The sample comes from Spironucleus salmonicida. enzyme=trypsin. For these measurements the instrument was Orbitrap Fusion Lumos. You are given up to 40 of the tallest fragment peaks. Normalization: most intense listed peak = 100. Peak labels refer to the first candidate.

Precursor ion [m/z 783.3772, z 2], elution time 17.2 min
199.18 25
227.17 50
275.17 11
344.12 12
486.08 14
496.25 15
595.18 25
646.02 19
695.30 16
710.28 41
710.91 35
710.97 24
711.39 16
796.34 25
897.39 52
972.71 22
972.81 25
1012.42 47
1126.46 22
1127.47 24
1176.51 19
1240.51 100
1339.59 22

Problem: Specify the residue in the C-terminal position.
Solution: Lysine (K)

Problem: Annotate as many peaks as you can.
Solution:
y2 +QK	275.17
y6	695.30
y7 +T	796.34
y8 +T	897.39
y9 +D	1012.42
y10 +N	1126.46
y11 +N	1240.51
y12 +V	1339.59
b2 +IL	227.17
y11-64	1176.51
a2	199.18
internal NND	344.12
y10 M+1	1127.47

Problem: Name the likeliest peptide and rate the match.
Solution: ILVNNDTTTGM[Oxidation]DQK [almost certain]